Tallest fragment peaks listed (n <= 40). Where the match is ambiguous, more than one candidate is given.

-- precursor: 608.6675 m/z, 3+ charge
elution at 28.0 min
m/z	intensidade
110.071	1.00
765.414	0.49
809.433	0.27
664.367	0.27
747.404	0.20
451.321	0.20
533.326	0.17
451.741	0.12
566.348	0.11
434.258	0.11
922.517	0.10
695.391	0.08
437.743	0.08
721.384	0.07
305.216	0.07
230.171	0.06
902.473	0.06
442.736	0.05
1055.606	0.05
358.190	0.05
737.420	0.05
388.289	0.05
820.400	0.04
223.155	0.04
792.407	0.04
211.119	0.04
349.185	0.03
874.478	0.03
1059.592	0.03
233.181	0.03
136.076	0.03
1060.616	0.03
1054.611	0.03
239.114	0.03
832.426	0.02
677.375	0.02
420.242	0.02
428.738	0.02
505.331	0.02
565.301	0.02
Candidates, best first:
  (+304.21)-EVMTHINEDK(+304.21) (prob. 0.99)
Mods: a TMTpro tag on the N-terminus and a TMTpro tag on K10 | Elemental formula: C66[13C]14H132N16[15N]4O25S | Monoisotopic mass: 1822.9744 Da | Mass error: +3.4 ppm | Cleavages seen: 9 of 9 | Species: Homo sapiens | Measured neutral mass: 1822.981 Da | Order not fixed by the main ion series: none
Peaks accounted for:
mz,ion
451.321,y1
566.348,y2
695.391,y3
809.433,y4
922.517,y5
434.258,b1
533.326,b2
664.367,b3
765.414,b4
902.473,b5
451.741,b5++
565.301,b7++
677.375,y3-H2O
792.407,y4-NH3
747.404,b4-H2O
442.736,b5-H2O++
505.331,a2
737.420,a4
874.478,a5
211.119,int. TH-CO
239.114,int. TH
110.071,imm. H
305.216,cleaved tag

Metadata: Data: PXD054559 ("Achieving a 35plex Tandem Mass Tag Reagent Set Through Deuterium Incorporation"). The origin of the sample is Homo sapiens. Sample conditions: material: cells. enzyme=trypsin. The technique used to fragment the peptides was HCD.